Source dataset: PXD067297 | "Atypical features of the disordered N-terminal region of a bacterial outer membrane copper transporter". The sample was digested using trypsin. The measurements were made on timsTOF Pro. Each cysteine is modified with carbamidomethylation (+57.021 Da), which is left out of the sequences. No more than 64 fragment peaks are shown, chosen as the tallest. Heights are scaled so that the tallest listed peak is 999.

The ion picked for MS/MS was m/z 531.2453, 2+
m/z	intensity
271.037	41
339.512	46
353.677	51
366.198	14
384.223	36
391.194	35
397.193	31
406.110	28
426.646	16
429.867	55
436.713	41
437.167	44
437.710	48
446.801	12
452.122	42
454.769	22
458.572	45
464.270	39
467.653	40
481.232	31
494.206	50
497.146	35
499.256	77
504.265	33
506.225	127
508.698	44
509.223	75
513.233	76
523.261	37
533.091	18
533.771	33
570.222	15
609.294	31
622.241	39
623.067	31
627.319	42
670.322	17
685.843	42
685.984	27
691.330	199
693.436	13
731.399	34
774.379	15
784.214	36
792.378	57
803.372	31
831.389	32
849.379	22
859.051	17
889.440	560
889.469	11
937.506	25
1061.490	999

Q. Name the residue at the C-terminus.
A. Arginine, written R.

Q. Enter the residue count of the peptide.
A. Peptide length = 10 residues.

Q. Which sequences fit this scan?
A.
1. GDPTGKDESR - 99%

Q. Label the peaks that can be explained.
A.
1061.49 prec
889.44 y8
691.33 y6
506.23 y4
792.38 y7
436.71 y8-NH3++
384.22 internal PTGK
391.19 y3
774.38 y7-H2O

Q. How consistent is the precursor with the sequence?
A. Theoretical m/z = 531.2465, thus error = -2.3 ppm.